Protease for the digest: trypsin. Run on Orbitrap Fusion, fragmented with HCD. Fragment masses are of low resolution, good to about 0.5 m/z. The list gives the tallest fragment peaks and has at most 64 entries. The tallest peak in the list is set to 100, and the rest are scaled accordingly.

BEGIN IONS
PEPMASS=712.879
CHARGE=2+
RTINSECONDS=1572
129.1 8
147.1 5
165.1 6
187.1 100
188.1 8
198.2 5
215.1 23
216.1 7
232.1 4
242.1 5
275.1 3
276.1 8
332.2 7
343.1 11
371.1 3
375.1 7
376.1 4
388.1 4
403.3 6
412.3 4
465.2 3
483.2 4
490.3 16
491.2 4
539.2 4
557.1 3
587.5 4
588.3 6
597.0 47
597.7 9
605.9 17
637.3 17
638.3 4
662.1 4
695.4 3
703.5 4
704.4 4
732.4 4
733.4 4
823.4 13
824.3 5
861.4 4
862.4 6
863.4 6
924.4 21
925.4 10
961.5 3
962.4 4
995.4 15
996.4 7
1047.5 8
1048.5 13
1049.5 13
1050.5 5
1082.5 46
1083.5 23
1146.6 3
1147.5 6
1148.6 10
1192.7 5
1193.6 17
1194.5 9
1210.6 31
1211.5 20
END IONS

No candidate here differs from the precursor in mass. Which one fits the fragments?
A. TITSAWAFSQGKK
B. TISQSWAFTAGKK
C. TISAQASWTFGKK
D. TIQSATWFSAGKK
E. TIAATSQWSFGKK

Choose D, TIQSATWFSAGKK. Counting the matched b and y ions gives 8 for A, 10 for B, 8 for C, 16 for D and 7 for E.

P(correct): 99%
Ion assignments: y1 = 147.1 | y2 = 275.1 | y3 = 332.2 | y4 = 403.3 | y5 = 490.3 | y6 = 637.3 | y7 = 823.4 | y8 = 924.4 | y9 = 995.4 | y10 = 1082.5 | y11 = 1210.6 | y11²⁺ = 605.9 | b2 = 215.1 | b3 = 343.1 | y11-H2O = 1192.7 | y11-NH3 = 1193.6 | y11-H2O²⁺ = 597.0 | b5-H2O = 483.2 | a2 = 187.1 | y5+i = 491.2 | y6+i = 638.3 | y7+i = 824.3 | y8+i = 925.4 | y9+i = 996.4 | y10+i = 1083.5 | y11-NH3+i = 1194.5 | y11+i = 1211.5